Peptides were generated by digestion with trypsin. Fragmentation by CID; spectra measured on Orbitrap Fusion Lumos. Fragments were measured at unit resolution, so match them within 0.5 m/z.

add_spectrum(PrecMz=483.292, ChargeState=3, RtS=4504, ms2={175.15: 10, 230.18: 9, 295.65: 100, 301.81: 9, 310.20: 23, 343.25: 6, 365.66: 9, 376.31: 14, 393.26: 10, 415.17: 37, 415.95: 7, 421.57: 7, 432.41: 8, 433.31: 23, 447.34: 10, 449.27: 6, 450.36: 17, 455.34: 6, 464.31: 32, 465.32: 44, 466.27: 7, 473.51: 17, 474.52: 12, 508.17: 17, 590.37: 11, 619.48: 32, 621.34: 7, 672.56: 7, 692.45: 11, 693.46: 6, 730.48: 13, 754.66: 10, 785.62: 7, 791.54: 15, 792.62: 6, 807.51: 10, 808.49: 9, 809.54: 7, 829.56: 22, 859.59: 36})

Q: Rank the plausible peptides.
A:
1. [TMT6plex]-SLSNVVWGK[TMT6plex] | 98%

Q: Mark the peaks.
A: 310.20 = y3^2; 365.66 = b5^2; 376.31 = y1; 415.17 = b6^2; 433.31 = y2; 619.48 = y3; 730.48 = b5; 829.56 = b6